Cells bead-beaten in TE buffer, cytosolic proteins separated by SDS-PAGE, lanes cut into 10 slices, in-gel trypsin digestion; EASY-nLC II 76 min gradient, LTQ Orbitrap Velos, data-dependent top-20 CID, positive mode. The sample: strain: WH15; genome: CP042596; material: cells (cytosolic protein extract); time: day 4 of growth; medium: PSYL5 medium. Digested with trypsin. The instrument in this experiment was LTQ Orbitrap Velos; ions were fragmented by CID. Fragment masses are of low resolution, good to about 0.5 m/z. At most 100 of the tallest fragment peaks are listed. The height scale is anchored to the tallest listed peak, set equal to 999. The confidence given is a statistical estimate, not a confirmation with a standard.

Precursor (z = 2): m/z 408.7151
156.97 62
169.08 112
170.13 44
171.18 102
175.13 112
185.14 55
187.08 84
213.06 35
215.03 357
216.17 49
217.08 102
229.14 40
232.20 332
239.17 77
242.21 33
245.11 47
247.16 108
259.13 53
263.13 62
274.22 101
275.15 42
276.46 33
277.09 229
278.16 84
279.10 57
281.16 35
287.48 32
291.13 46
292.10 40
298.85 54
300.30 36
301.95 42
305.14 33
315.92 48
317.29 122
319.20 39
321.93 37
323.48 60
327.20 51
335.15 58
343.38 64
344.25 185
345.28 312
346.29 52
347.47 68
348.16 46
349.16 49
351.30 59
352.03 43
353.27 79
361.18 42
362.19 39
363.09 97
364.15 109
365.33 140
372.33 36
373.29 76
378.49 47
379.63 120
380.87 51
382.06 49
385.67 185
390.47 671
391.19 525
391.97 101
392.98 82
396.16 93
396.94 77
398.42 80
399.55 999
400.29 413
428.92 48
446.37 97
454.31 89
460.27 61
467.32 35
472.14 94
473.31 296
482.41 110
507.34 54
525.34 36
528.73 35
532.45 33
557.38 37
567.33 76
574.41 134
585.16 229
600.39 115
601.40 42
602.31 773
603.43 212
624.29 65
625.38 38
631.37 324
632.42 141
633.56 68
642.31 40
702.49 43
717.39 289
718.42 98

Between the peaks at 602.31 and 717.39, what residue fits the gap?
Gap 115.08: aspartate (D), residue mass 115.03.

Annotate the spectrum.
[(175.13, "y1"), (232.20, "y2"), (345.28, "y3"), (473.31, "y4"), (602.31, "y5"), (717.39, "y6"), (215.03, "b2"), (344.25, "b3"), (472.14, "b4"), (642.31, "b6"), (454.31, "b4-H2O"), (567.33, "b5-H2O"), (624.29, "b6-H2O"), (187.08, "a2"), (399.55, "precursor-H2O 2+"), (603.43, "y5 isotope"), (718.42, "y6 isotope")]

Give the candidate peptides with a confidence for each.
VDEQLGR
Certainty: 0.99

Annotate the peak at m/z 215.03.
At m/z 215.03: b2, corresponding to the first 2 residues (VD), charge 1+.

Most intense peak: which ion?
The peak at m/z 399.55 comes from precursor-H2O 2+, that is, the whole peptide after loss of water.

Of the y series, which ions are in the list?
y1, y2, y3, y4, y5 and y6.

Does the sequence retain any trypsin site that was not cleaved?
No.